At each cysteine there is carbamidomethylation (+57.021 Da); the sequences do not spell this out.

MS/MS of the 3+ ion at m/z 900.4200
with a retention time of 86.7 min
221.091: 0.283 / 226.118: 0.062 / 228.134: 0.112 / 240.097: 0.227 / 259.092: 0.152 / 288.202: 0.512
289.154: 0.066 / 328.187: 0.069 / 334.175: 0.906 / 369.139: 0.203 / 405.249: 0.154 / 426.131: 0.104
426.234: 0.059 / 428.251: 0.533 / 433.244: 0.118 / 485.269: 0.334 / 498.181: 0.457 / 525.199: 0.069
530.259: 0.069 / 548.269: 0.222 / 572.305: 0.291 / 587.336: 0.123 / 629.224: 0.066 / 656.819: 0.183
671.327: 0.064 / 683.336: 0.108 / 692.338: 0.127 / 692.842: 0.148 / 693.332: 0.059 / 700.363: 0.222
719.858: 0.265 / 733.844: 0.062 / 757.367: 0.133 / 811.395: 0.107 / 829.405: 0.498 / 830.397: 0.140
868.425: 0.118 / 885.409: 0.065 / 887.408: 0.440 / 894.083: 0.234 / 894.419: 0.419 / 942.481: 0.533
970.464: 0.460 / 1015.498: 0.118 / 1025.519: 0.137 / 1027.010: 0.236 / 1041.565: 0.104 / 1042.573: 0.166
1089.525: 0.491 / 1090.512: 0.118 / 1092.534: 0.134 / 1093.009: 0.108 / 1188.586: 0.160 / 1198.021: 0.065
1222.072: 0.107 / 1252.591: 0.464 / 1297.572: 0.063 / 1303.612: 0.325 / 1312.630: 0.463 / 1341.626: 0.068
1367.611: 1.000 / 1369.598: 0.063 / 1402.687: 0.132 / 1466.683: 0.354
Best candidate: Q[+0.9840]QEEMLGLQEEAPAEKPEEEDLR
Confidence: 0.45
Other possibilities: QQEEMLGLQEEAPAEKPEEEDLR with an M+1 precursor (confidence 0.40); none of these (confidence 0.15)
Protein match: Zinc finger protein ZPR1 (ZPR1, O75312) | Position in protein: 227-249 | Protein's organism: Homo sapiens
Matched peaks (top candidate): y_2 = 288.20, y_7 = 887.41, y_8 = 1015.50, y_11 = 1312.63, y_11(2+) = 656.82, y_12(2+) = 692.34, y_15(2+) = 885.41, y_17(2+) = 970.46, y_18(2+) = 1027.01, y_19(2+) = 1092.53, y_12-H2O(2+) = 683.34, b_2-H2O = 240.10, b_3-H2O = 369.14, b_4-H2O = 498.18, b_5-H2O = 629.22, b_12-H2O = 1369.60, precursor-H2O(3+) = 894.42, PAEK internal = 426.23, y_12(2+) isotope = 692.84

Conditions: The sample was sourced from Homo sapiens. Experimental condition: material: cultured cells; medium: RPMI 1640 with 10% fetal calf serum. Digestion was done with trypsin. Acquired with HCD fragmentation.